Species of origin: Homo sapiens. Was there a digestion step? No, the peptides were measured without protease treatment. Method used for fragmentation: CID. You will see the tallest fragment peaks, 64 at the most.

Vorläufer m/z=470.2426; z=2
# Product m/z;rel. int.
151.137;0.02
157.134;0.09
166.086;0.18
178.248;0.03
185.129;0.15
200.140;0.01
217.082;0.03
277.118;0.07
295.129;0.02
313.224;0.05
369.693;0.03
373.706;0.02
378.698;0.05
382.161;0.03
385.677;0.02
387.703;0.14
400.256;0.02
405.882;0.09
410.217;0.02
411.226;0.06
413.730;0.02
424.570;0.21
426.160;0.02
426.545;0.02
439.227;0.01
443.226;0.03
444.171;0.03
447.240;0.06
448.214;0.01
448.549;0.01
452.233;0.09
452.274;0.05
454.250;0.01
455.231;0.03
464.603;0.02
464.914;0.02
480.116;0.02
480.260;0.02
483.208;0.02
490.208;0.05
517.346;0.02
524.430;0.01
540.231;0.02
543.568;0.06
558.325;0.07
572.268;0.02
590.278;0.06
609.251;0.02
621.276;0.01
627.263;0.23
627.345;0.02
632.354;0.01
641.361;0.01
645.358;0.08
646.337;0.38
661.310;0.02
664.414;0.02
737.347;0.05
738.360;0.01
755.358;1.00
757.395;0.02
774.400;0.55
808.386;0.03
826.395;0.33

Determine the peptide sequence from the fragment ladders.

Neutral precursor mass: 938.471 Da, from m/z 470.2426 at charge 2+.

The y ladder begins at 19.018 (water plus a proton) and is read from the C-terminus:
y1 166.086: +147.068 = F
y2 295.129: +129.043 = E
y3 382.161: +87.032 = S
y4 483.208: +101.047 = T
y5 540.231: +57.023 = G
y6 627.263: +87.032 = S
y7 755.358: +128.095 = K
y8 826.395: +71.037 = A
End of the y ladder to MH+: 113.08 = L/I

The b ladder begins at 1.007 (a proton) and is read from the N-terminus:
b2 185.129: +184.122 = perhaps A + L/I (order unknown)
b3 313.224: +128.095 = K
b4 400.256: +87.032 = S
b6 558.325: +158.069 = perhaps A + S, or G + T (order unknown)
b7 645.358: +87.033 = S
b8 774.400: +129.042 = E
Last b -> MH+ - H2O (whole peptide): 147.07 = F

Matched peptide: IAKSGTSEF. Calculated mass: 938.471 Da. Telling L from I takes more than these masses.

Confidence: high
Ions assigned: 157.13 is a2, 166.09 is y1, 185.13 is b2, 200.14 is int(AK), 217.08 is int(SE), 277.12 is y2-H2O, 295.13 is y2, 313.22 is b3, 378.70 is b8-H2O++, 382.16 is y3, 387.70 is b8++, 400.26 is b4, 483.21 is y4, 540.23 is y5, 558.33 is b6, 609.25 is y6-H2O, 627.26 is y6, 627.35 is b7-H2O, 645.36 is b7, 737.35 is y7-H2O, 755.36 is y7, 774.40 is b8, 808.39 is y8-H2O, 826.40 is y8